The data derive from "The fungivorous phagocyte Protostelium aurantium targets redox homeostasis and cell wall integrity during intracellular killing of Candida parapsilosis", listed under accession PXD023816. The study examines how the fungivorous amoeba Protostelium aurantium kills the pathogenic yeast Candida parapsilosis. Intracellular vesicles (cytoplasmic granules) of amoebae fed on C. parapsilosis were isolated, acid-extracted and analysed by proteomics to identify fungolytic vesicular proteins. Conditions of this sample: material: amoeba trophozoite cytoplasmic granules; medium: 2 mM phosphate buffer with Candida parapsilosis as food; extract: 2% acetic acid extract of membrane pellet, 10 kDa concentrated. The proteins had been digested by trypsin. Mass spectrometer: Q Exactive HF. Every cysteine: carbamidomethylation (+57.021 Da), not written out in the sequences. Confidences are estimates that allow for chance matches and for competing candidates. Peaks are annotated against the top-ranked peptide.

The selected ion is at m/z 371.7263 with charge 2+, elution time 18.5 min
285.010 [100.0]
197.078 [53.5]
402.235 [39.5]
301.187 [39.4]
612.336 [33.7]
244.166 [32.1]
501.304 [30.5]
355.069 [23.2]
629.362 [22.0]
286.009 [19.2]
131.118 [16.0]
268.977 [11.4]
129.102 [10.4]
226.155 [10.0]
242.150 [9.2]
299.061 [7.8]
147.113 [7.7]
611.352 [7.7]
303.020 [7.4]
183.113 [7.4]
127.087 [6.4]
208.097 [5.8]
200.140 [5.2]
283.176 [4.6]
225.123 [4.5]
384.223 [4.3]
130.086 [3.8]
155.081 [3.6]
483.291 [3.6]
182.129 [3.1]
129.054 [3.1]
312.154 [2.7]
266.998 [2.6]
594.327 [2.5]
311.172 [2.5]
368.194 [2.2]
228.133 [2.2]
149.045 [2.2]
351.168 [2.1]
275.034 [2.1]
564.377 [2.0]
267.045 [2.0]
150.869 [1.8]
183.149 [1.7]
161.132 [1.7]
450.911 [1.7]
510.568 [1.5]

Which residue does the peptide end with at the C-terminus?
That is lysine (K).

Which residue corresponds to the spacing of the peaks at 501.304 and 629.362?
The distance between the peaks is 128.058, which fits the residue mass of glutamine (Q), 128.059.

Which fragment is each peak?
147.11 = y1 | 244.17 = y2 | 301.19 = y3 | 402.24 = y4 | 501.30 = y5 | 629.36 = y6 | 242.15 = b2 | 129.10 = y1-H2O | 130.09 = y1-NH3 | 226.16 = y2-H2O | 283.18 = y3-H2O | 384.22 = y4-H2O | 483.29 = y5-H2O | 611.35 = y6-H2O | 612.34 = y6-NH3 | 225.12 = b2-NH3 | 127.09 = int GP-CO | 155.08 = int GP | 200.14 = int QV-CO | 228.13 = int QV

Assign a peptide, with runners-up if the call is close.
#1 IQVTGPK | almost certain, 99%

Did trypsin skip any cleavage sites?
There are none.

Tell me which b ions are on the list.
b2.

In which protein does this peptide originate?
Calponin-homology (CH) domain-containing protein (PROFUN_04164, A0A2P6NVT1, Planoprotostelium fungivorum), residues 286 to 292.